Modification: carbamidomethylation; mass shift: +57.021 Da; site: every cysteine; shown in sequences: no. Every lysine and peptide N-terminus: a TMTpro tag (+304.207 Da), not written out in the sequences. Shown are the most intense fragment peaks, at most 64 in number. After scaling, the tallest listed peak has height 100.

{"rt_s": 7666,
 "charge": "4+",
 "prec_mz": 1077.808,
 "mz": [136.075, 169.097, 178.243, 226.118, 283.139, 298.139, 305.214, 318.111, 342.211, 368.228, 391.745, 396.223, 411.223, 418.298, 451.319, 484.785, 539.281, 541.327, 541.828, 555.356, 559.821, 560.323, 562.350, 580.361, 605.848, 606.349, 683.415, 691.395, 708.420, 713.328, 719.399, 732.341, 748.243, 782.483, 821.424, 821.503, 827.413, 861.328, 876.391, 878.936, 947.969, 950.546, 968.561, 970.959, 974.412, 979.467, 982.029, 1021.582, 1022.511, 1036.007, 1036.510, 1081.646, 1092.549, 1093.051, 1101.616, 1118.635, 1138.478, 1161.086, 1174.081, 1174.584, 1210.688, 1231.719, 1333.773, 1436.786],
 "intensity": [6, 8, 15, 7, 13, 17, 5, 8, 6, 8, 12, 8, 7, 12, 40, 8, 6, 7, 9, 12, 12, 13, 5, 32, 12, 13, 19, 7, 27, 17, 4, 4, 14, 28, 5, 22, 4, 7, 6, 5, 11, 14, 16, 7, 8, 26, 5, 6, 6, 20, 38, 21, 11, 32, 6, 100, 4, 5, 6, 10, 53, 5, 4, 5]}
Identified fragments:
136.08 Y immonium
169.10 PA internal
226.12 PQ internal
283.14 PQG internal
298.14 PAE internal
305.21 cleaved tag
342.21 b3(2+)
391.75 b4(2+)
396.22 PQGL internal
411.22 LPAE internal
418.30 b1
451.32 y1
484.79 b5(2+)
539.28 PAELQ internal
541.33 b6(2+)
541.83 b6(2+) isotope
555.36 b2
559.82 y7(2+)
560.32 y7(2+) isotope
562.35 y2-H2O
580.36 y2
605.85 b7(2+)
606.35 b7(2+) isotope
683.42 b3
691.40 y3-NH3
708.42 y3
782.48 b4
821.50 y4
950.55 y5
968.56 b5
970.96 b14-NH3(2+)
979.47 b14(2+)
1021.58 y6
1036.01 b15(2+)
1036.51 b15(2+) isotope
1081.65 b6
1092.55 b16(2+)
1101.62 y7-NH3
1118.64 y7
1174.08 b17(2+)
1174.58 b17(2+) isotope
1210.69 b7
1231.72 y8
1436.79 b9
Putative IDs:
#1 LHQVWLEPEGM(ox)DSDLIYPQGLSM(ox)TLPAELQEK (0.99)
Chemical formula: C180[13C]14H305N41[15N]4O60S2
Theoretical neutral mass: 4307.1991 Da
Source protein: 5-taurinomethyluridine-[tRNA] synthase subunit MTO1, mitochondrial (MTO1, Q9Y2Z2)
Location: 329-360
Precursor neutral mass: 4307.203 Da
Residues whose order the peaks leave open: P8-E9, G10-D14, P18-T24

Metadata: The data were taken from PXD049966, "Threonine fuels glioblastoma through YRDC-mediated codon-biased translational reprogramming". Source organism: Homo sapiens. Sample conditions: strain: GSC456; material: glioblastoma stem cells; health: glioblastoma; fraction: 04. The digest was prepared with trypsin. Instrument: Orbitrap Fusion Lumos; fragmentation: HCD.